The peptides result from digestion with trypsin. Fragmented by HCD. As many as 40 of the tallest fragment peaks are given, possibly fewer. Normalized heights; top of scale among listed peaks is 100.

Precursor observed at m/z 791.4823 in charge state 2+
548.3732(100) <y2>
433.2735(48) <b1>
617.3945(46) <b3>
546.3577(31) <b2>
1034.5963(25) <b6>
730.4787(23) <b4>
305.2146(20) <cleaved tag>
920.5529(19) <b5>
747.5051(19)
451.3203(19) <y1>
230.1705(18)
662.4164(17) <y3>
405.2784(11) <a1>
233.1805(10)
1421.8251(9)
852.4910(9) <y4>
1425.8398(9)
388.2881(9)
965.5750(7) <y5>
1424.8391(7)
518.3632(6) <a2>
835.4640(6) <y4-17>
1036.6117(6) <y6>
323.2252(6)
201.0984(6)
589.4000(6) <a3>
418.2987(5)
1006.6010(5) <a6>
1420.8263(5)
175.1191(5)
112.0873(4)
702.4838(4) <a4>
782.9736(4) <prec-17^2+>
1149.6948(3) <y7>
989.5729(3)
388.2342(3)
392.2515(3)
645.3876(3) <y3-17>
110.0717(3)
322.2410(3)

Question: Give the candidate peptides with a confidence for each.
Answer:
1) [+304.2071]-QLALW[+3.9949]NPK[+304.2071]	90%

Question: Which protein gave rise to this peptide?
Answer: Coronin-1C (CORO1C, Q9ULV4, Homo sapiens), residues 244 to 251.

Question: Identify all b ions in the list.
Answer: b1, b2, b3, b4, b5 and b6.

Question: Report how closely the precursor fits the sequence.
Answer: -2.2 ppm, based on a calculated m/z of 791.4841.

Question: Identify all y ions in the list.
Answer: y1, y2, y3, y4, y5, y6 and y7.